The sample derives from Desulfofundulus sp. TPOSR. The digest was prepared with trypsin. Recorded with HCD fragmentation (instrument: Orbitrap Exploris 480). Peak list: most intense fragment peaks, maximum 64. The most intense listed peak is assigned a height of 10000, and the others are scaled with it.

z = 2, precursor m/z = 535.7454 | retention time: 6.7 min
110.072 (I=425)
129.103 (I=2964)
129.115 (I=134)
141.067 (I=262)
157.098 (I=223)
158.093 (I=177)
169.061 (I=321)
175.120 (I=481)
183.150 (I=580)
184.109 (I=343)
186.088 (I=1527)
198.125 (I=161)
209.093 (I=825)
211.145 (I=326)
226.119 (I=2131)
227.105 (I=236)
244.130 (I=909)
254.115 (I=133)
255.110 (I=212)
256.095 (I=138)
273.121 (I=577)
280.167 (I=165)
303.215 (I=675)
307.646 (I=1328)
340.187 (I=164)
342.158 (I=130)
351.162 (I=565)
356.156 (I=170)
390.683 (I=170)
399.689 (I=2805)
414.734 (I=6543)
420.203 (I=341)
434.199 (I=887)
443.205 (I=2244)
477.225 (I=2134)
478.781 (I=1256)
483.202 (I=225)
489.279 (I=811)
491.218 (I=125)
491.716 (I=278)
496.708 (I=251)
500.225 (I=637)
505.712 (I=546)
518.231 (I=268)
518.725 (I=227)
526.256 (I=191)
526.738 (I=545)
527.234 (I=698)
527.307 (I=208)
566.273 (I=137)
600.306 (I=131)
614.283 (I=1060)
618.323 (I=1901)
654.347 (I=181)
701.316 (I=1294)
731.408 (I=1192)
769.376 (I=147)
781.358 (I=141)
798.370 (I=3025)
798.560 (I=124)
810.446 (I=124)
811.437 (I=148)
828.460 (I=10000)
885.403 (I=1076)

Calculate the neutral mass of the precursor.
Multiplying (m/z − 1.00728) by 2 gives a neutral mass of 1069.476 Da.

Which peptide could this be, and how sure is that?
ANSPSHGGMGR [high]

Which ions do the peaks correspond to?
110.072 [immonium H] | 129.115 [immonium R] | 158.093 [a_2] | 169.061 [b_2-NH3] | 175.120 [y_1] | 186.088 [b_2] | 255.110 [b_3-H2O] | 256.095 [b_3-NH3] | 273.121 [b_3] | 307.646 [y_6(2+)] | 342.158 [y_7-H2O(2+)] | 351.162 [y_7(2+)] | 390.683 [y_8-H2O(2+)] | 399.689 [y_8(2+)] | 420.203 [y_4] | 434.199 [y_9-H2O(2+)] | 443.205 [y_9(2+)] | 477.225 [y_5] | 491.218 [y_10-H2O(2+)] | 491.716 [y_10-NH3(2+)] | 500.225 [y_10(2+)] | 526.738 [prec-H2O(2+)] | 527.234 [prec-NH3(2+)] | 614.283 [y_6] | 701.316 [y_7] | 798.370 [y_8] | 885.403 [y_9]

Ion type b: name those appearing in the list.
b2 and b3.

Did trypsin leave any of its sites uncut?
None present.